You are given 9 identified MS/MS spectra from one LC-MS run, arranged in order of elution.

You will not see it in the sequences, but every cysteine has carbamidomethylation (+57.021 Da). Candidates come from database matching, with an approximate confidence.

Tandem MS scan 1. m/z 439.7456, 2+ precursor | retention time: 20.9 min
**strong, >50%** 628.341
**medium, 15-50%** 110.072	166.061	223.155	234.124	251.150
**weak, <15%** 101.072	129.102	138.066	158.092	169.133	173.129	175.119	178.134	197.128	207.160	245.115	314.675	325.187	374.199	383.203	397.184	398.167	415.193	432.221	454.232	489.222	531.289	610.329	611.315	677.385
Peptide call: IHPVQER
Chance of being right: 0.95
Observed mass: 877.477 Da
Explained peaks:
101.072 → imm Q
110.072 → imm H
158.092 → y1-NH3
169.133 → internal PV-CO
175.119 → y1
197.128 → internal PV
223.155 → a2
251.150 → b2
314.675 → y5^2+
325.187 → internal PVQ
374.199 → y6-H2O^2+
383.203 → y6^2+
415.193 → y3-NH3
432.221 → y3
454.232 → internal PVQE
531.289 → y4
610.329 → y5-H2O
611.315 → y5-NH3
628.341 → y5

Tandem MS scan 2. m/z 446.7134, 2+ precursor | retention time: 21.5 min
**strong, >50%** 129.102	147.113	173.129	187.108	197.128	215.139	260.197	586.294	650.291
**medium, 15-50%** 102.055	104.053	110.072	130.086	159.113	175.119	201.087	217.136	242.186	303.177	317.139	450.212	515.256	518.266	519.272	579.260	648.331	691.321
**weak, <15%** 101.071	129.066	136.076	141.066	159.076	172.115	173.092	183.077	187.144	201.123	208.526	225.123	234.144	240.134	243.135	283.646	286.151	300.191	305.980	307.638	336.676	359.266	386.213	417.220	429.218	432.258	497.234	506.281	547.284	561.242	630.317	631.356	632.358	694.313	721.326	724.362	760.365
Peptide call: ELAEM(ox)QR
Chance of being right: 0.99
Species: Homo sapiens; Observed mass: 891.412 Da
Explained peaks:
101.071 → imm Q
102.055 → a1
104.053 → imm M
175.119 → y1
215.139 → a2
225.123 → b2-H2O
243.135 → b2
286.151 → y2-NH3
303.177 → y2
317.139 → y5-NH3^2+
386.213 → y3-CH4SO
450.212 → y3
515.256 → y4-CH4SO
561.242 → y4-H2O
579.260 → y4
586.294 → y5-CH4SO
650.291 → y5

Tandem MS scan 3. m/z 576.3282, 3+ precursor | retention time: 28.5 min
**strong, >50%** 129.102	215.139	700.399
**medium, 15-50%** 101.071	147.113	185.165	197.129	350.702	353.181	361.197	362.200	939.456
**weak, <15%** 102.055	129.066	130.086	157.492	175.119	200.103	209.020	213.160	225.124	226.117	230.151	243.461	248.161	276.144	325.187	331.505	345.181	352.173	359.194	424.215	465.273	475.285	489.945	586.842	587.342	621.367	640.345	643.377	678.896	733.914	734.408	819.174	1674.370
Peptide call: EIQALKDTKPQVQTK
Chance of being right: 0.99
Species: Homo sapiens; Observed mass: 1725.963 Da
Explained peaks:
101.071 → imm Q
102.055 → a1
129.102 → y1-H2O
130.086 → y1-NH3
147.113 → y1
200.103 → internal QA
215.139 → a2
225.124 → b2-H2O
226.117 → internal PQ
230.151 → y2-H2O
248.161 → y2
325.187 → internal PQV
350.702 → y6^2+
353.181 → b3-H2O
359.194 → y3-NH3
424.215 → b4-H2O
465.273 → y8^2+
475.285 → y4
643.377 → y11^2+
678.896 → y12^2+
700.399 → y6
733.914 → y13-H2O^2+
734.408 → y13-NH3^2+

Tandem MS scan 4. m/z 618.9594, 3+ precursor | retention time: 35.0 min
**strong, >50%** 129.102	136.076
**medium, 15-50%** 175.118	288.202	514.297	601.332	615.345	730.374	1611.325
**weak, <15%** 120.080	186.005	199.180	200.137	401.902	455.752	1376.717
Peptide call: AKSFEGNNNYDTPELR
Chance of being right: 0.90
Species: Homo sapiens; Observed mass: 1853.856 Da
Explained peaks:
120.080 → imm F
136.076 → imm Y
175.118 → y1
200.137 → b2
288.202 → y2
514.297 → y4
615.345 → y5
730.374 → y6

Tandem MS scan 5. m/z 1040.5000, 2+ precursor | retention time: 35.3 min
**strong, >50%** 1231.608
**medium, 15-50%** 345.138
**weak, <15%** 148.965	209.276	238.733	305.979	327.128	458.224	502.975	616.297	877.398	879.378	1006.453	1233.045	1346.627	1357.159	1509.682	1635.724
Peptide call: ETNLLYDPKESASSNQQR
Chance of being right: 0.90
Species: Homo sapiens; Observed mass: 2078.985 Da
Explained peaks:
327.128 → b3-H2O
345.138 → b3
458.224 → b4
616.297 → y11^2+
877.398 → y8
1006.453 → y9
1231.608 → y11
1346.627 → y12
1509.682 → y13

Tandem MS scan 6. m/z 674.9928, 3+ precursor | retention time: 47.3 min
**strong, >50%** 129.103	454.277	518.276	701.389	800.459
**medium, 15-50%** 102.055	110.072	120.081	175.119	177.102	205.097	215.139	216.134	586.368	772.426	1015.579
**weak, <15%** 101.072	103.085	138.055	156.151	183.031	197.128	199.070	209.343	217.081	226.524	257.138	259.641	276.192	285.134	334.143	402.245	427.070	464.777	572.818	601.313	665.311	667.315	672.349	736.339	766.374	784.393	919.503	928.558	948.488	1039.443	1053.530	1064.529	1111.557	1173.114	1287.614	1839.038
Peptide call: ELGFTHVSLSSEAM(ox)PM(ox)VR
Chance of being right: 0.90
Species: Homo sapiens; Observed mass: 2021.957 Da
Explained peaks:
102.055 → a1
110.072 → imm H
120.081 → imm F
175.119 → y1
215.139 → a2
259.641 → y4^2+
454.277 → y4-CH4SO
518.276 → y4
601.313 → y5-CH4SO
665.311 → y5
667.315 → b6-H2O
672.349 → y6-CH4SO
736.339 → y6
766.374 → b7-H2O
784.393 → b7
1039.443 → y9
1053.530 → b10-H2O
1287.614 → b12
Probable co-eluting peptide: GFESKVDAILNR/2 at m/z 674.87, with b2 205.097, y3 402.245, y5 586.368, y6 701.389, y7 800.459, y8 928.558

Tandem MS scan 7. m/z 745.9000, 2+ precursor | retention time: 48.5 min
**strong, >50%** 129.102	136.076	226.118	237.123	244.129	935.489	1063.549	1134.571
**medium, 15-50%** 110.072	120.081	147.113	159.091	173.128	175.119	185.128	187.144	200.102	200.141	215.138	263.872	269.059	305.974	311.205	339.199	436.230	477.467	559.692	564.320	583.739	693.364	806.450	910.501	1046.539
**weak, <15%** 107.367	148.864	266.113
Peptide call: AATLAQELEKFNR
Chance of being right: 0.99
Species: Homo sapiens; Observed mass: 1489.785 Da
Explained peaks:
120.081 → imm F
175.119 → y1
185.128 → internal LA
187.144 → internal TL-CO
200.102 → internal AQ
215.138 → internal TL
226.118 → b3-H2O
244.129 → b3
339.199 → b4-H2O
436.230 → y3
564.320 → y4
693.364 → y5
806.450 → y6
935.489 → y7
1063.549 → y8

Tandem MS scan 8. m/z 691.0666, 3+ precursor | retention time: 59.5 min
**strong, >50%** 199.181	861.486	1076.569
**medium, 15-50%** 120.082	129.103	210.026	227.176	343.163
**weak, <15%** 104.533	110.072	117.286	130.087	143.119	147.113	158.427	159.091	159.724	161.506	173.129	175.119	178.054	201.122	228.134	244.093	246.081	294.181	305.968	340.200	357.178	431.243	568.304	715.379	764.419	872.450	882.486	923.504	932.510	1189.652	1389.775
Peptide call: LILNEVSLLGSAPGGKVEFK
Chance of being right: 0.90
Species: Homo sapiens; Observed mass: 2070.178 Da
Explained peaks:
120.082 → imm F
129.103 → y1-H2O
130.087 → y1-NH3
147.113 → y1
173.129 → internal SL-CO
199.181 → a2
201.122 → internal SL
227.176 → b2
228.134 → internal LN
244.093 → internal NE
294.181 → y2
340.200 → internal PGGK
343.163 → internal NEV
357.178 → internal LNE
431.243 → y8^2+
568.304 → internal PGGKVE
764.419 → y7
861.486 → y8
932.510 → y9
1076.569 → y11
1189.652 → y12
1389.775 → y14

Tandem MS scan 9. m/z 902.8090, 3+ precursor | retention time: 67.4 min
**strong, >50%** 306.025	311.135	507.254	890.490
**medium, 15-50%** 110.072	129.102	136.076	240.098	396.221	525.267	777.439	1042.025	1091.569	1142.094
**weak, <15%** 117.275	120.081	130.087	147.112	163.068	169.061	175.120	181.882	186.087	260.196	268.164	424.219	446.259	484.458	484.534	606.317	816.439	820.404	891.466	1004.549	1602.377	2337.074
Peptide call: (pyro)-QQALTVSTDPEHRFELALQLGELK
Chance of being right: 0.90
Species: Homo sapiens; Observed mass: 2705.405 Da
Explained peaks:
110.072 → imm H
120.081 → imm F
129.102 → y1-H2O
130.087 → y1-NH3
147.112 → y1
240.098 → b2
260.196 → y2
311.135 → b3
396.221 → a4
424.219 → b4
446.259 → y4
507.254 → b5-H2O
525.267 → b5
606.317 → b6-H2O
777.439 → y13^2+
890.490 → y15^2+
1042.025 → y18^2+
1091.569 → y19^2+
1142.094 → y20^2+

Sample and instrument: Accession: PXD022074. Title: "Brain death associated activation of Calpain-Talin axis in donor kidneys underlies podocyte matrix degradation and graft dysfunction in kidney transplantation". Species of origin: Homo sapiens. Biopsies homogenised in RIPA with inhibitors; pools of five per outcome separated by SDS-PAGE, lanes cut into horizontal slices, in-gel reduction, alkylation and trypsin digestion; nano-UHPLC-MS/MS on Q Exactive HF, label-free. Experimental condition: run type: fraction series; material: kidney cortex biopsy, pooled; fraction: gel slice 06. Protein digestion was performed with trypsin. Instrument: Q Exactive HF.